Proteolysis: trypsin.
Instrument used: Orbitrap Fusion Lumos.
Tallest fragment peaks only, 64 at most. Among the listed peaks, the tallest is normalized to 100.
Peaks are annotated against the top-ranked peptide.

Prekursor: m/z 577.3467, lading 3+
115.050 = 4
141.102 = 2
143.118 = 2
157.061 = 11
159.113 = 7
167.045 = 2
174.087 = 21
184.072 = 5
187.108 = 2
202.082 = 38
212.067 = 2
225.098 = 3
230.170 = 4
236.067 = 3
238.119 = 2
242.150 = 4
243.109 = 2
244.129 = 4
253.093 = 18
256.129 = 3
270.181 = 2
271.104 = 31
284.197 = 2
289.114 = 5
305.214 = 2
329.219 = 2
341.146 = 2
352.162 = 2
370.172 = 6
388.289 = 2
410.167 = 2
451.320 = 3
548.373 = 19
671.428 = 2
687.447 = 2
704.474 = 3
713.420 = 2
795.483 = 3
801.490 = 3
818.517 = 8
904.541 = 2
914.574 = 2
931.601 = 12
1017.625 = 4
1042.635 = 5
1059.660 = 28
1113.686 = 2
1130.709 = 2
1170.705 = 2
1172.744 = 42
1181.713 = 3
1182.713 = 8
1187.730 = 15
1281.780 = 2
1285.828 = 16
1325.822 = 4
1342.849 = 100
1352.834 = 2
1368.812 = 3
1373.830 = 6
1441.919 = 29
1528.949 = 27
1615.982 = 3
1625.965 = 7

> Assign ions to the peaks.
451.320 [y1 +K(+304.21)] | 548.373 [y2 +P] | 704.474 [y3 +R] | 818.517 [y4 +N] | 931.601 [y5 +L] | 1059.660 [y6 +Q] | 1172.744 [y7 +I] | 1285.828 [y8 +L] | 1342.849 [y9 +G] | 1441.919 [y10 +V] | 1528.949 [y11 +S] | 1615.982 [y12 +S] | 202.082 [b2 +NS] | 289.114 [b3 +S] | 687.447 [y3-NH3] | 801.490 [y4-NH3] | 914.574 [y5-NH3] | 1042.635 [y6-NH3] | 1325.822 [y9-NH3] | 184.072 [b2-H2O] | 271.104 [b3-H2O] | 370.172 [b4-H2O] | 174.087 [a2] | 159.113 [internal SV-CO] | 187.108 [internal SV] | 242.150 [internal IQ] | 244.129 [internal SVG] | 270.181 [internal VGL] | 284.197 [internal GLI] | 305.214 [whole tag]

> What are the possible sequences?
NSSVGLIQLNRPK(+304.21)
Confidence: confident
Also possible: nothing close